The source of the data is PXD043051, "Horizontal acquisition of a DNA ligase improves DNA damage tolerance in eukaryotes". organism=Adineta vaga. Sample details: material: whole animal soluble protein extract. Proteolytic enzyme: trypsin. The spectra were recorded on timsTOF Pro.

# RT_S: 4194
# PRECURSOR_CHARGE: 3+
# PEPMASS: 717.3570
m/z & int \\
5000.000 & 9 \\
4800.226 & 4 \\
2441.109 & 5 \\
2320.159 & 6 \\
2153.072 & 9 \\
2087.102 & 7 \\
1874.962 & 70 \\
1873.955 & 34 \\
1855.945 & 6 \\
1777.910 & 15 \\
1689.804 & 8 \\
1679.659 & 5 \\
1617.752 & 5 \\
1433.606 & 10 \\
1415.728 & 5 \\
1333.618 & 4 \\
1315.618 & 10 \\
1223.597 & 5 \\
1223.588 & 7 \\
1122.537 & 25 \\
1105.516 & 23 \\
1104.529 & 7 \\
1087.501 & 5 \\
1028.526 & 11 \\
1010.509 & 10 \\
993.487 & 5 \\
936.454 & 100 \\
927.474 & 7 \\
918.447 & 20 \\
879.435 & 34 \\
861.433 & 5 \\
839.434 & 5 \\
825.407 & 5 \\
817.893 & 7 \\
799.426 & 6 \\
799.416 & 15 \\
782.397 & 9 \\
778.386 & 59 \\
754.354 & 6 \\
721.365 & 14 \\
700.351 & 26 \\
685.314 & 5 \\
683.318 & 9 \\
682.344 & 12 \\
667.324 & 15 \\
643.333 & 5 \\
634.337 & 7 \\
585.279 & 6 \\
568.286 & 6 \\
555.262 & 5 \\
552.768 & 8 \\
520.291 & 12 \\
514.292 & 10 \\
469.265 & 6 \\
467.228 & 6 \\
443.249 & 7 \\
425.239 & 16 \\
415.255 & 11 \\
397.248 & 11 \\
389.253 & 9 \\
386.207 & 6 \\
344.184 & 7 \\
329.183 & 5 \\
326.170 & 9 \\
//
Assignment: ETLVAEGVQTWGTGSNMITR [99%]
Mods: none
Molecular formula: C91H148N26O32S
Calculated monoisotopic mass: 2149.0474 Da
Backbone bonds with an ion: 15 of 19
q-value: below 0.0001
Observed mass: 2149.049 Da
Stretches of unproven order: E1-L3, I18-R20
Peak labels: 936.45 [y9], 778.39 [y7], 879.44 [y8], 700.35 [b7], 1122.54 [y10], 1105.52 [y10-NH3], 918.45 [y9-H2O], 425.24 [b4-H2O], 667.32 [y12-H2O++], 799.42 [b8], 721.37 [y6], 682.34 [b7-H2O], 520.29 [y4], 415.26 [a4], 1028.53 [b10], 514.29 [b5], 1010.51 [b10-H2O], 326.17 [b3-H2O], 389.25 [y3], 1689.80 [y16-H2O], 552.77 [y10-H2O++], 344.18 [b3], 927.47 [b9], 634.34 [y5], 1104.53 [y10-H2O], 443.25 [b4], 1223.59 [y11], 386.21 [internal GVQT], 643.33 [b6], 861.43 [y8-H2O], 329.18 [internal VQT], 1333.62 [y12-H2O]